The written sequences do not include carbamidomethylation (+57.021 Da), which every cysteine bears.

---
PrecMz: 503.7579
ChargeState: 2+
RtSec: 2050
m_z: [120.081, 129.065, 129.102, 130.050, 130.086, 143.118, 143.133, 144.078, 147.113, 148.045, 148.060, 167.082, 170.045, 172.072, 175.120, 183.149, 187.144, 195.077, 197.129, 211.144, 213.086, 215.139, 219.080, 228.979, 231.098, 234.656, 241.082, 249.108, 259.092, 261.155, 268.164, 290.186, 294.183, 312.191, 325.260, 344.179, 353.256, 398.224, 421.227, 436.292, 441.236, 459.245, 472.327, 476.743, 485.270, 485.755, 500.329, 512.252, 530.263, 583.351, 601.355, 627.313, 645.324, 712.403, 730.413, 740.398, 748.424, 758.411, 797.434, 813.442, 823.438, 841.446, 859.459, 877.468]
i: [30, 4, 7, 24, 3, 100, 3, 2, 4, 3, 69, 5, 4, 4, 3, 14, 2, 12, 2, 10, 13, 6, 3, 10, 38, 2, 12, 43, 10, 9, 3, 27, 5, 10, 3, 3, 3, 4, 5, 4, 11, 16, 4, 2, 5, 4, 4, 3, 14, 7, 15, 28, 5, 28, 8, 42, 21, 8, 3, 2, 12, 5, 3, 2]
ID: EEFK(+14.02)PLTE 90%
Chemical formula: C46H71N9O16
Monoisotopic mass: 1005.5019 Da
Mass error: -0.6 ppm
Cleavages seen: 7 of 7
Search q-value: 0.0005
Measured neutral mass: 1005.501 Da
Residues whose order the peaks leave open: none
Peak identities: immonium F (120.081), y1-H2O (130.050), y1 (148.060), int PL-CO (183.149), int LT-CO (187.144), int LT-H2O (197.129), int PL (211.144), int LT (215.139), a2 (231.098), b2-H2O (241.082), y2 (249.108), b2 (259.092), int FK(+14.02) (290.186), int PLT-H2O (294.183), int PLT (312.191), y3-H2O (344.179), int K(+14.02)PL (353.256), b7-H2O++ (421.227), y4-H2O (441.236), y4 (459.245), b4-H2O (530.263), y5-H2O (583.351), y5 (601.355), b5-H2O (627.313), b5 (645.324), y6-H2O (730.413), b6-H2O (740.398), y6 (748.424), b6 (758.411), b7-H2O (841.446), b7 (859.459), y7 (877.468)

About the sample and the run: The sample: organism: Metallosphaera javensis; material: whole cells; treatment: none (host monoculture). enzyme=trypsin. Tandem mass spectra were obtained on Orbitrap Exploris 480 by means of HCD fragmentation.